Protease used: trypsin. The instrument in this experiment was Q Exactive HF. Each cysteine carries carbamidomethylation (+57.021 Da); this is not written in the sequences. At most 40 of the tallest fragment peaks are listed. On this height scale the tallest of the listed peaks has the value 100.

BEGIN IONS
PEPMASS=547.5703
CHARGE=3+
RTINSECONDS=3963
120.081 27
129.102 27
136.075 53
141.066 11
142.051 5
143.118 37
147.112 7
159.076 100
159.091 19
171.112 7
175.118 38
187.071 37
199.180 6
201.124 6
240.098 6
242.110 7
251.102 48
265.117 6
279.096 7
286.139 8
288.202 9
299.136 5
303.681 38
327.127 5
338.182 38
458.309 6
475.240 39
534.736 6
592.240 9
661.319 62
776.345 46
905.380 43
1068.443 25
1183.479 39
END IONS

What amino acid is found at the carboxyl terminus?
Arginine (R)

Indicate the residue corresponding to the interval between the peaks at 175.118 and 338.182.
Difference 163.064, in line with tyrosine (Y) (residue mass 163.063).

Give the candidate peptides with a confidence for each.
DATGIDYEDWHYR
Estimated probability: 99%

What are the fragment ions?
y1 = 175.118, y2 = 338.182, y3 = 475.240, y4 = 661.319, y5 = 776.345, y6 = 905.380, y7 = 1068.443, y7^2+ = 534.736, y8 = 1183.479, y8^2+ = 592.240, b2 = 187.071, b4-18 = 327.127, a2 = 159.076, int(GI-28) = 143.118, int(GI) = 171.112, int(DY-28) = 251.102, int(DY) = 279.096, int(GID) = 286.139, immonium Y = 136.075, immonium W = 159.091

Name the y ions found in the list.
y1, y2, y3, y4, y5, y6, y7 and y8.

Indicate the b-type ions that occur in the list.
b2.

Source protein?
D-alanyl-D-alanine carboxypeptidase family protein (IGS65_008015, A0A0A8K896), residues 210 to 222; number of other genes with the same peptide: 2.

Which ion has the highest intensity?
m/z 159.076 is a2: the first 2 residues (DA), charge 1+, minus CO.